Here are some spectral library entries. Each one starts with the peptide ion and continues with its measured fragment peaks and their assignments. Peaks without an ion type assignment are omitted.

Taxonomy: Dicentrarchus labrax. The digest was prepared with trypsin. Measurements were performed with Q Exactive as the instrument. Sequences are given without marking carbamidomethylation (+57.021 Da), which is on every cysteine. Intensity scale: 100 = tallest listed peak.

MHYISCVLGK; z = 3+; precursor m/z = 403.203
84.081 | 32 [Imm-K-NH3]
86.097 | 100 [Imm-L/I]
104.053 | 6 [Imm-M]
110.072 | 9 [Imm-H]
129.102 | 23 [y1-H2O]
130.086 | 12 [y1-NH3]
133.043 | 17 [Imm-C(cam)]
136.076 | 6 [Imm-Y]
143.118 | 5 [internal LG-CO]
147.113 | 13 [y1]
171.112 | 3 [internal LG]
186.124 | 10 [y2-H2O]
201.123 | 4 [internal IS]
204.134 | 29 [y2]
232.111 | 4 [internal CV-CO]
260.106 | 3 [internal CV]
269.106 | 23 [b2]
301.129 | 3 [internal HY]
317.218 | 25 [y3]
416.287 | 7 [y4]
432.170 | 24 [b3]
517.257 | 3 [a4]
545.253 | 6 [b4]
576.316 | 5 [y5]
614.273 | 4 [b5-H2O]
632.286 | 2 [b5]
774.305 | 3 [b6-H2O]
Certainty: 99%

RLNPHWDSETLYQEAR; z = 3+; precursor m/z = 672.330
159.092 | 100 [Imm-W]
175.119 | 35 [y1]
246.156 | 27 [y2]
384.235 | 50 [b3]
460.230 | 20 [b7++]
481.287 | 30 [b4]
503.257 | 22 [y4]
590.354 | 31 [a5]
618.348 | 78 [b5]
666.320 | 59 [y5]
779.402 | 42 [y6]
880.454 | 41 [y7]
1009.492 | 24 [y8]
1096.526 | 31 [y9]
1211.556 | 56 [y10]
1397.619 | 23 [y11]
Certainty: 99%

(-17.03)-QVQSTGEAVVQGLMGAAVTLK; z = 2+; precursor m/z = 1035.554
147.112 | 20 [y1]
183.113 | 29 [a2]
211.108 | 21 [b2]
311.170 | 18 [a3]
339.167 | 100 [b3]
361.243 | 33 [y3]
408.188 | 42 [b4-H2O]
509.235 | 57 [b5-H2O]
566.256 | 55 [b6-H2O]
659.409 | 48 [y7]
713.309 | 31 [b7]
784.347 | 54 [b8]
790.449 | 38 [y8]
960.557 | 95 [y10]
1088.613 | 19 [y11]
1167.559 | 23 [b12]
1187.681 | 62 [y12]
1543.854 | 32 [y16]
Certainty: 90%

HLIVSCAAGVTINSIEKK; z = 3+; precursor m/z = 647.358
147.113 | 54 [y1]
223.156 | 45 [a2]
240.134 | 36 [internal GVT-H2O]
251.150 | 44 [b2]
258.145 | 20 [internal GVT]
364.233 | 35 [b3]
463.304 | 33 [b4]
710.364 | 17 [b6]
718.408 | 50 [y6]
781.403 | 34 [b7]
909.453 | 73 [b9]
932.544 | 100 [y8]
1088.635 | 36 [y10]
1159.681 | 20 [y11]
Certainty: 99%